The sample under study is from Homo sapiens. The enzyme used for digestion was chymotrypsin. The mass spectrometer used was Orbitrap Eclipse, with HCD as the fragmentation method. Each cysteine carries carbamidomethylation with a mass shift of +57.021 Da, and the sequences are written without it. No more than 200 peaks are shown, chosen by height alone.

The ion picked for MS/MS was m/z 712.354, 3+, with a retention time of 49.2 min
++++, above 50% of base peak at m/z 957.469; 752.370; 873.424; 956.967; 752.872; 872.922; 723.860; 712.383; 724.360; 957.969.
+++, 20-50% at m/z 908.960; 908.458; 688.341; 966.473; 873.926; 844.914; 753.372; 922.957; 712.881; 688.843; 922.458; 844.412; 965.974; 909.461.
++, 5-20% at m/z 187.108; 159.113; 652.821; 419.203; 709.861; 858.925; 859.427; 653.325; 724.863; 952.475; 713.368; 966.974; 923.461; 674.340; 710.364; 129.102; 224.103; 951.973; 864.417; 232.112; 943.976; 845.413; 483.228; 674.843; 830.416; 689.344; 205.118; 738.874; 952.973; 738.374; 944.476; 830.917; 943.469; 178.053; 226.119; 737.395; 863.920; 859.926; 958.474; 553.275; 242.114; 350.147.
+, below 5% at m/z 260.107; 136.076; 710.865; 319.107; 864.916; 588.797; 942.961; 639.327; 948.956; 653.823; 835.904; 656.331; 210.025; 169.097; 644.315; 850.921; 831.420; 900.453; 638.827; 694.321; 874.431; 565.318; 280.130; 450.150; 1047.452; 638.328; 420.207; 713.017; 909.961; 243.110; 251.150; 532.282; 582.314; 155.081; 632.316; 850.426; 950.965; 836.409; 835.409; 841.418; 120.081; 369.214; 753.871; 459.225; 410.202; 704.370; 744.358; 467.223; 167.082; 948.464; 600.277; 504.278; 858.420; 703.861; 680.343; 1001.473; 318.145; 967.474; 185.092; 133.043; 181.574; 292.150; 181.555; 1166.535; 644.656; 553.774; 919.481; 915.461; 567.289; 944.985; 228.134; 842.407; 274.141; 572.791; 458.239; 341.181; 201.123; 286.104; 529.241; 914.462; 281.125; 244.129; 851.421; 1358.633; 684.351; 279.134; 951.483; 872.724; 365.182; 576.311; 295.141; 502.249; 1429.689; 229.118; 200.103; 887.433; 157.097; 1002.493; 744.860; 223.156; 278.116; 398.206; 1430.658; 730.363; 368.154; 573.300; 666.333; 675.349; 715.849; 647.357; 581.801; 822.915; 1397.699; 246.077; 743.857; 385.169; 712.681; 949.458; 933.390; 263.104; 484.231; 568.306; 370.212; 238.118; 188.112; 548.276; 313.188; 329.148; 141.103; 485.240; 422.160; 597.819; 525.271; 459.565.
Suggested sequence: RFDLSGSRGEAQAAGPSGVSVS
Estimated confidence: confident
Not ruled out: none close
Modifications: none; Formula: C88H143N29O33; Source protein: Kelch repeat and BTB domain-containing protein 11 (KBTBD11, O94819); Species: Homo sapiens; Peptide ends: one end was not made by the enzyme; Order not shown by the fragments: R1-D3, L4-G6, S7-R8, G9-E10, P16-S17, V21-S22
Peak annotations:
| m/z | ion |
|---|---|
| 120.081 | imm F |
| 129.102 | int. GV-CO |
| 155.081 | int. GP |
| 157.097 | int. GV |
| 167.082 | int. PS-H2O |
| 185.092 | int. PS |
| 187.108 | y(2)-H2O |
| 188.112 | y(2)-H2O 13C |
| 200.103 | int. AQ |
| 201.123 | int. LS |
| 205.118 | y(2) |
| 224.103 | int. GPS-H2O |
| 226.119 | int. AGP |
| 229.118 | int. DL |
| 242.114 | int. GPS |
| 244.129 | int. SGV |
| 263.104 | int. FD |
| 274.141 | y(3)-H2O |
| 292.150 | y(3) |
| 329.148 | int. EAQ |
| 341.181 | int. PSGV |
| 419.203 | b(3) |
| 420.207 | b(3) 13C |
| 553.275 | b(10)(2+) |
| 553.774 | b(10)(2+) 13C |
| 588.797 | b(11)(2+) |
| 644.315 | b(12)-NH3(2+) |
| 652.821 | b(12)(2+) |
| 653.325 | b(12)(2+) 13C |
| 653.823 | b(12)(2+) 13C2 |
| 688.341 | b(13)(2+) |
| 688.843 | b(13)(2+) 13C |
| 689.344 | b(13)(2+) 13C2 |
| 723.860 | b(14)(2+) |
| 724.360 | b(14)(2+) 13C |
| 724.863 | b(14)(2+) 13C2 |
| 730.363 | y(16)(2+) |
| 743.857 | b(15)-NH3(2+) |
| 744.358 | b(15)-NH3(2+) 13C |
| 744.860 | b(15)-NH3(2+) 13C2 |
| 752.370 | b(15)(2+) |
| 752.872 | b(15)(2+) 13C |
| 753.372 | b(15)(2+) 13C2 |
| 753.871 | b(15)(2+) 13C3 |
| 835.409 | b(17)-H2O(2+) |
| 835.904 | b(17)-NH3(2+) |
| 836.409 | b(17)-NH3(2+) 13C |
| 844.412 | b(17)(2+) |
| 844.914 | b(17)(2+) 13C |
| 845.413 | b(17)(2+) 13C2 |
| 858.925 | y(19)(2+) |
| 859.427 | y(19)(2+) 13C |
| 859.926 | y(19)(2+) 13C2 |
| 863.920 | b(18)-H2O(2+) |
| 864.417 | b(18)-NH3(2+) |
| 864.916 | b(18)-NH3(2+) 13C |
| 872.922 | b(18)(2+) |
| 873.424 | b(18)(2+) 13C |
| 873.926 | b(18)(2+) 13C2 |
| 874.431 | b(18)(2+) 13C3 |
| 919.481 | b(8) |
| 922.458 | b(19)(2+) |
| 922.957 | b(19)(2+) 13C |
| 923.461 | b(19)(2+) 13C2 |
| 956.967 | b(20)-H2O(2+) |
| 957.469 | b(20)-H2O(2+) 13C |
| 957.969 | b(20)-H2O(2+) 13C2 |
| 958.474 | b(20)-H2O(2+) 13C3 |
| 965.974 | b(20)(2+) |
| 966.473 | b(20)(2+) 13C |
| 966.974 | b(20)(2+) 13C2 |
| 967.474 | b(20)(2+) 13C3 |
| 1429.689 | b(14)-NH3 |